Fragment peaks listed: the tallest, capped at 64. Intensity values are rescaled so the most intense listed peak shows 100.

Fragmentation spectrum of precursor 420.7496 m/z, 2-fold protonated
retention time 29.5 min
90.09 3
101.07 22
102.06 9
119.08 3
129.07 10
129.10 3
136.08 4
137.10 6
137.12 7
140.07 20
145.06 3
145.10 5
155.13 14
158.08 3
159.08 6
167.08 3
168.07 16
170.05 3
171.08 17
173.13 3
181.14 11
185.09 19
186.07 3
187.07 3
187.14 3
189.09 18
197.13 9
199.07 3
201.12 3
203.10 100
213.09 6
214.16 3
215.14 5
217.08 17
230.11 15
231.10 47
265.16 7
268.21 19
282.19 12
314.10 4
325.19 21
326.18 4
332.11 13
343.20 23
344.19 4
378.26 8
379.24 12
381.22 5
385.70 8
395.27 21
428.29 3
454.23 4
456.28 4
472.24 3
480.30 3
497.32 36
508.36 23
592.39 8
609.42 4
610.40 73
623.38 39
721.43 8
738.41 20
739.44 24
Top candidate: TELTQIK[Label:13C(6)15N(2)]
Conf.: 0.99
Next best: none
PTMs: a heavy SILAC label on K7
Precursor mass error: +0.3 ppm
Intensity explained: 56%
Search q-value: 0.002
Protein match: RNA-binding protein Raly (RALY, Q9UKM9)
Species: Homo sapiens
Observed mass: 839.485 Da
Fragment ions: 101.07 (Q immonium), 102.06 (E immonium), 137.12 (y1-18), 155.13 (y1), 187.14 (int LT-28), 197.13 (int LT-18), 203.10 (a2), 213.09 (b2-18), 215.14 (int LT), 230.11 (int TQ), 231.10 (b2), 268.21 (y2), 325.19 (int LTQ-18), 343.20 (int LTQ), 378.26 (y3-18), 379.24 (y3-17), 456.28 (int LTQI), 497.32 (y4), 592.39 (y5-18), 610.40 (y5), 721.43 (y6-18), 739.44 (y6)

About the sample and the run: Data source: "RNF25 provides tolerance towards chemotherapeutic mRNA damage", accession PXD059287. Organism(s): Homo sapiens. The sample: strain: HAP1; material: cells; dose: 5 µM; time: 4 hours; extract: diGly (ubiquitin remnant) peptide enrichment. The digestion used trypsin. Spectra were recorded on Q Exactive Plus using HCD fragmentation.